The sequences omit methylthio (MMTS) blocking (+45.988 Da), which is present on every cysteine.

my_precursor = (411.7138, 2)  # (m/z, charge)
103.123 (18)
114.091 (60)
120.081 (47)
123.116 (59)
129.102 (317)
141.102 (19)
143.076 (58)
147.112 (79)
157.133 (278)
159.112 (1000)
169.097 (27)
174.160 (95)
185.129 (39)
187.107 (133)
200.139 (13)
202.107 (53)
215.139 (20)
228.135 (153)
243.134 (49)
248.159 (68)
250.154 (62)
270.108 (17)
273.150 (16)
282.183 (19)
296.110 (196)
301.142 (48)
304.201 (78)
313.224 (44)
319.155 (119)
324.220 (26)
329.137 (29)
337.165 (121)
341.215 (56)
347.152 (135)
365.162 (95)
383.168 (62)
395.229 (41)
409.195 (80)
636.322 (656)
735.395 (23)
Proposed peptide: SVGGLLCK
Chance of being right: 98%
Runners-up: none in contention
Modified residues: only the fixed ones
Chemical formula: C34H63N9O10S2
Mass error: -1.1 ppm
Intensity explained: 59%
Bond coverage: 5 of 7
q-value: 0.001
Taxon: Saccharomyces cerevisiae
Stretches of unproven order: G3-L5
Peak identities: y1-H2O 129.102; y1 147.112; a2 159.112; b2-H2O 169.097; b2 187.107; internal GGL 228.135; y2 296.110; y3 409.195; y6 636.322; y7 735.395

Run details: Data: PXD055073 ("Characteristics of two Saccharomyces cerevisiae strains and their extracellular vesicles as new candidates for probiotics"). Sample: Saccharomyces cerevisiae. Experimental condition: material: extracellular vesicles. Digest: trypsin. For these measurements the instrument was Q Exactive.